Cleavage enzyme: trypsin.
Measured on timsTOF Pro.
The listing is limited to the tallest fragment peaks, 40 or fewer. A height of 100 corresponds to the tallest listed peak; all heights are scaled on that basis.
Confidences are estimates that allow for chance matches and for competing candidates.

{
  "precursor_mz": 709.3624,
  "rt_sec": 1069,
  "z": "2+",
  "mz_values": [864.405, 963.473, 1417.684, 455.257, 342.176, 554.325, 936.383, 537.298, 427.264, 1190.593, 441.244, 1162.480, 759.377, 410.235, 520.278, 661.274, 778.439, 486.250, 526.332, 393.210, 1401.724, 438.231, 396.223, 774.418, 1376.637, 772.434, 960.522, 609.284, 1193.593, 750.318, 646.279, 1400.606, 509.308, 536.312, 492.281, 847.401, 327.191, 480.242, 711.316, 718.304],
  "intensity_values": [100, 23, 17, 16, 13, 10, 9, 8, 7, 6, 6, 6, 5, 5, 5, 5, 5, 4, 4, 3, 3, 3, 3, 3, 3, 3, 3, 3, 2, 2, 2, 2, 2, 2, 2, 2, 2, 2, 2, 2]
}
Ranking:
1. LNNLVPGTEFEGK | firm
Elemental formula: C63H100N16O21
Calculated monoisotopic mass: 1416.7249 Da
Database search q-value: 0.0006
Termini: one end was not made by the enzyme
Order not fixed by the main ion series: L1-N2, P6-T8, F10-K13
Assignments: 480.242 y4; 609.284 y5; 864.405 y8; 963.473 y9; 1190.593 y11; 342.176 b3; 455.257 b4; 554.325 b5; 750.318 y7-NH3; 438.231 b4-NH3; 536.312 b5-H2O; 537.298 b5-NH3; 427.264 a4; 526.332 a5; 441.244 internal NNLV; 661.274 internal PGTEFE